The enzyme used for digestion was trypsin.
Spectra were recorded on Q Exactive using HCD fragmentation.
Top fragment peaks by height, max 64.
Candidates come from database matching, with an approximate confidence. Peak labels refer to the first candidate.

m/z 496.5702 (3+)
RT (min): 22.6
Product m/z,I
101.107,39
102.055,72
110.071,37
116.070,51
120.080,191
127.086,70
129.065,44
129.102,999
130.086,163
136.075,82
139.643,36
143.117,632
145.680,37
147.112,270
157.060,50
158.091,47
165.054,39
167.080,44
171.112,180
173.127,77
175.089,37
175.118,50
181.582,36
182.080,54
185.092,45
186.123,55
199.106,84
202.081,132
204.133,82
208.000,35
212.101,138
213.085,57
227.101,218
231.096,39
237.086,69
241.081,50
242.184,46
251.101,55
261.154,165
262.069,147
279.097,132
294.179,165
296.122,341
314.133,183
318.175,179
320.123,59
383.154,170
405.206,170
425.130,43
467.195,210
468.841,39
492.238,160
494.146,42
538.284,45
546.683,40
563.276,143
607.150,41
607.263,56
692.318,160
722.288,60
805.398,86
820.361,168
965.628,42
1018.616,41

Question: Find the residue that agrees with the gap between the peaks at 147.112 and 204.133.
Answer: A residue mass of 57.021, that of glycine (G), matches the observed gap of 57.021.

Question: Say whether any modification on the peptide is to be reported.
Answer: No reportable modification.

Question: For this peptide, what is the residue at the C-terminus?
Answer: Lysine, symbol K.

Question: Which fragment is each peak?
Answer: 147.112 y_1+ | 204.133 y_2+ | 261.154 y_3+ | 318.175 y_4+ | 405.206 y_5+ | 492.238 y_6+ | 607.263 y_7+ | 722.288 y_8+ | 467.195 y_10++ | 242.184 b_2+ | 129.102 y_1-H2O+ | 130.086 y_1-NH3+ | 186.123 y_2-H2O+ | 538.284 b_5-NH3+ | 101.107 a_1+ | 202.081 internal-SGG | 296.122 internal-PES-H2O | 314.133 internal-PES | 102.055 imm(E)

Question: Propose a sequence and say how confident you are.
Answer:
1. KLPESPNDDSSGGGK (0.99)

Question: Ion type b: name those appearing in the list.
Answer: b2.

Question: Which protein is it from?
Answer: BMA-WAH-1 (bma-wah-1, A0A0K0JQ16), residues 138 to 152.

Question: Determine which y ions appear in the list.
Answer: y1, y2, y3, y4, y5, y6, y7, y8 and y10.